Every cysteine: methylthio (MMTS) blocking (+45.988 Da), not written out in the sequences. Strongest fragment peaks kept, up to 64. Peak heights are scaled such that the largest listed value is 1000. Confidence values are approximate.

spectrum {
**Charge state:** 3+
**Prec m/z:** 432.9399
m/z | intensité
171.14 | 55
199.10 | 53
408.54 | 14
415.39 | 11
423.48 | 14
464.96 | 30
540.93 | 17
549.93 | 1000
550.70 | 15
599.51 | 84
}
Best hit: VVGILLGSWKPK
Posterior probability: 0.90
PTMs: none | Matched intensity: 94% | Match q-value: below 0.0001 | From protein: 26S proteasome non-ATPase regulatory subunit 7 (BEMITA_LOCUS1076, A0A9P0EW88) | Location: 37-48 | Taxon: Bemisia tabaci | Measured neutral mass: 1295.798 Da | Order taken from the database: G3-I4, L5-K12
Ions assigned:
549.93 → y10^2+
599.51 → y11^2+
171.14 → a2
199.10 → b2
464.96 → y8^2+

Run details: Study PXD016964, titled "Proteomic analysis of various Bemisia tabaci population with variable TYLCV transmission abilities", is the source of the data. The sample material stems from Bemisia tabaci. Experimental condition: material: whole adult insects; medium: cotton seedlings. Digested with trypsin. Acquisition instrument: LTQ Orbitrap Velos. Fragments were measured at unit resolution, so match them within 0.5 m/z.